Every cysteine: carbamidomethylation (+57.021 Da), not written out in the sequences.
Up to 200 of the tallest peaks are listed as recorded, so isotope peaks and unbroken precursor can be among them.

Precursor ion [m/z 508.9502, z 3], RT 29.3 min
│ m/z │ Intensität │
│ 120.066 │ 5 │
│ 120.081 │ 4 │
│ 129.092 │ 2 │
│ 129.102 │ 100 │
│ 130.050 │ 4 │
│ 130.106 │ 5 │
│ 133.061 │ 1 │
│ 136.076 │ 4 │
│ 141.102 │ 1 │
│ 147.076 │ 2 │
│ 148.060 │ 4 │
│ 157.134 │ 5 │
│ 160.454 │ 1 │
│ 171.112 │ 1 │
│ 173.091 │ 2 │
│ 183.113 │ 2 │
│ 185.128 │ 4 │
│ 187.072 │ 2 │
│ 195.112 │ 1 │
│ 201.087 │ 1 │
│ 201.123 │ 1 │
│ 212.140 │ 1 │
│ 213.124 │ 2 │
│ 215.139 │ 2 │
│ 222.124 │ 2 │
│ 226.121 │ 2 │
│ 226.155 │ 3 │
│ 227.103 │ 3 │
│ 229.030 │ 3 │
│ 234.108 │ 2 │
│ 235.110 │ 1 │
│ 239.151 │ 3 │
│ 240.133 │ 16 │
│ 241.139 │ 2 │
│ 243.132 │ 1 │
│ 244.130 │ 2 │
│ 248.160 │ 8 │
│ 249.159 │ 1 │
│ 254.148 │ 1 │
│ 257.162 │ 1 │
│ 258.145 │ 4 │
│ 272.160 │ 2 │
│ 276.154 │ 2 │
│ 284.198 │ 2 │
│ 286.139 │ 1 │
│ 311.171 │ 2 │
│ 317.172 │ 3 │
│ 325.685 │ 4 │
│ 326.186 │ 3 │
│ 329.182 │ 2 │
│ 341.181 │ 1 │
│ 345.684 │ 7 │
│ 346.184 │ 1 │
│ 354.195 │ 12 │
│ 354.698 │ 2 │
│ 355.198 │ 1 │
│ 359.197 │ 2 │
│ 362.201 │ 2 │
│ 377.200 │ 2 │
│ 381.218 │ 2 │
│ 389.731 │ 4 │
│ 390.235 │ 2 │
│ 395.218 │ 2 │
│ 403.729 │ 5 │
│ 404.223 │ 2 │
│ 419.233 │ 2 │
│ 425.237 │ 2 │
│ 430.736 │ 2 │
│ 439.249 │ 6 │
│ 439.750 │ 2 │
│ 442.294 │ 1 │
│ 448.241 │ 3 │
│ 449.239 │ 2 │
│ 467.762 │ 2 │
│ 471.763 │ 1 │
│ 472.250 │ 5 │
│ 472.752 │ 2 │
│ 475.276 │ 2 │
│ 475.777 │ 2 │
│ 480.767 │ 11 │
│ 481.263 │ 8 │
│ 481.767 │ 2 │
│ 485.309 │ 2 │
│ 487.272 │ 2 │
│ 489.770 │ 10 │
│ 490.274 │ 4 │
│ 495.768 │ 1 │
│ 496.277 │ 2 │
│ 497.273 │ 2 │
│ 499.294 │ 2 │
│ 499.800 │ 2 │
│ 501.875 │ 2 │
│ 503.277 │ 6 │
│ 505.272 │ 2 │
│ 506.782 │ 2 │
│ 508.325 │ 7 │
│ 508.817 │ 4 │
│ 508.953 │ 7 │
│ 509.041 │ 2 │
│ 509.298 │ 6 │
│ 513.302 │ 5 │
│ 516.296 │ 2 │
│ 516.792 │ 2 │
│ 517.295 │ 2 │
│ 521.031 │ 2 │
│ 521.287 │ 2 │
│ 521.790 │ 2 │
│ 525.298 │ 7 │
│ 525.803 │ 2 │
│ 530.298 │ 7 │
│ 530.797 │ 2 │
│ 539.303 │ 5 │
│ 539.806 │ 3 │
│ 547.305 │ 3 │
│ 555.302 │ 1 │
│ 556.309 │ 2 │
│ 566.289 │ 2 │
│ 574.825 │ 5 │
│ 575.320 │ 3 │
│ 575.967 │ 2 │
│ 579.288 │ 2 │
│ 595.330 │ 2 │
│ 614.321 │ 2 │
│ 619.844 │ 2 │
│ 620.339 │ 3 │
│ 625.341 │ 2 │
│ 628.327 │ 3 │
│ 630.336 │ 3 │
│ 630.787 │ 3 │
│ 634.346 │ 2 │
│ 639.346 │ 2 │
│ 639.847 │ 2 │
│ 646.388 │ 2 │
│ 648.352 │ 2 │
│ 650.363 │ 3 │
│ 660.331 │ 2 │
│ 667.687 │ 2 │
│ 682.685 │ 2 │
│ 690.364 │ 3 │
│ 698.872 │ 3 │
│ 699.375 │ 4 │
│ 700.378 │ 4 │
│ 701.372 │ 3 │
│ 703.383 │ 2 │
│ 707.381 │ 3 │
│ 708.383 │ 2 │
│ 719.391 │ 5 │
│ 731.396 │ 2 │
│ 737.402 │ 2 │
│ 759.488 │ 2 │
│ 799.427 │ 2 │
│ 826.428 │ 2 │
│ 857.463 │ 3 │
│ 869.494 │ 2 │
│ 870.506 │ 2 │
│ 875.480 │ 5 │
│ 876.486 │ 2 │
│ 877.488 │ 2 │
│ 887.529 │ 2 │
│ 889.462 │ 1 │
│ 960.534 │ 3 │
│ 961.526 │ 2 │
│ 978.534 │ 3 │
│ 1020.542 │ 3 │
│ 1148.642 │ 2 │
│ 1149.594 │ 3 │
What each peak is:
  120.066 y1
  248.160 y2
  377.200 y3
  448.241 y4
  547.305 y5
  648.352 y6
  719.391 y7
  875.480 y9
  506.782 y10++
  556.309 y11++
  634.346 y13++
  698.872 y14++
  258.145 b2
  513.302 b5
  650.363 b6
  325.685 b6++
  707.381 b7
  354.195 b7++
  403.729 b8++
  877.488 b9
  439.249 b9++
  978.534 b10
  489.770 b10++
  539.303 b11++
  1148.642 b12
  574.825 b12++
  639.346 b13++
  703.383 b14++
  359.197 y3-H2O
  630.336 y6-H2O
  701.372 y7-H2O
  857.463 y9-H2O
  625.341 y13-H2O++
  240.133 b2-H2O
  496.277 b5-NH3
  317.172 b6-NH3++
  690.364 b7-NH3
  345.684 b7-NH3++
  395.218 b8-NH3++
  430.736 b9-NH3++
  960.534 b10-H2O
  480.767 b10-H2O++
  530.298 b11-H2O++
  485.309 a5
  503.277 precursor-NH3+++
  508.953 precursor+++
  171.112 int(VA)
  173.091 int(AT)
  183.113 int(TV-H2O)
  187.072 int(EG)
  201.087 int(AE)
  201.123 int(TV)
  254.148 int(VAT-H2O)
  272.160 int(VAT)
  286.139 int(EGV)
  311.171 int(AEK-H2O)
  329.182 int(AEK)
  241.139 b2-H2O isotope
  326.186 b6++ isotope
  346.184 b7-NH3++ isotope
  354.698 b7++ isotope
  355.198 b7++ 2nd isotope
  439.750 b9++ isotope
  490.274 b10++ isotope
  530.797 b11-H2O++ isotope
  539.806 b11++ isotope
  639.847 b13++ isotope
  699.375 y14++ isotope
  708.383 b7 isotope
  876.486 y9 isotope
Suggested sequence: KEGVVHGVATVAEKT [almost certain, 99%]
PTMs: none
Formula: C66H113N19O22
Monoisotopic mass: 1523.8308 Da
Intensity explained: 42%
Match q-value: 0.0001
Protein match: Alpha-synuclein (SNCA, P37840)
Protein positions: 45-59
Organism: Homo sapiens
Neutral mass: 1523.829 Da
Order taken from the database: G3-V4

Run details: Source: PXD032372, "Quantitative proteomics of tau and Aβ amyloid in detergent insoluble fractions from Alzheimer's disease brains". Material from Homo sapiens was analysed. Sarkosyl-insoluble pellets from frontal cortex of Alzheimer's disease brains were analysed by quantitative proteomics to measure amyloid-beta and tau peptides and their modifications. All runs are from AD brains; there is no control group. The sample: material: frontal cortex; clinical group: Alzheimer's disease. Cleaved with Lys-N. Note that the data were acquired on Orbitrap Eclipse with HCD fragmentation.